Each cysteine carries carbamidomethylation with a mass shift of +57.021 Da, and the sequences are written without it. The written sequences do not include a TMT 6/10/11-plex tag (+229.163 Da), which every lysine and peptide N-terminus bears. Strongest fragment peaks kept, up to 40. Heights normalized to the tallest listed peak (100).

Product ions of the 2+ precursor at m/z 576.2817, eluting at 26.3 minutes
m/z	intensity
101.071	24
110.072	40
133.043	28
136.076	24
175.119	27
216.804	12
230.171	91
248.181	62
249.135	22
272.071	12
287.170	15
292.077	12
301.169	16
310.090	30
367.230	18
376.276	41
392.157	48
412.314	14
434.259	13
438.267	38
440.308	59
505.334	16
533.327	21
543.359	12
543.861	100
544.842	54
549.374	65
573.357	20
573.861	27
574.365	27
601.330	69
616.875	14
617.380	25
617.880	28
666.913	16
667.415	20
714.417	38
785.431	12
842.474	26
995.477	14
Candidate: HAYLQCM
Match confidence: good, 95%
PTMs: only the fixed ones
Chemical formula: C47[13C]4H79N12[15N]O13S2
Calculated mass: 1150.5466 Da
Error: +1.9 ppm
Share of listed intensity explained: 35%
Backbone bonds with an ion: 5 of 6
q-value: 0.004
Order not shown by the fragments: C6-M7
Explained peaks:
cleaved tag	230.171
b3	601.330
Imm-H	110.072
b2	438.267
b4	714.417
y2	310.090
Imm-C(cam)	133.043
b5	842.474
Imm-Q	101.071
Imm-Y	136.076
b1	367.230
y2-H2O	292.077

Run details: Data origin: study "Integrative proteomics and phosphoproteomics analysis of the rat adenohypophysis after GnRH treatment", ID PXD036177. Sample from Rattus norvegicus. The sample: material: adenohypophysis; multiplexed conditions: negative control and GnRH (gonadorelin) treated. Proteins were subjected to digestion with trypsin. Instrument and fragmentation method: Q Exactive HF, HCD.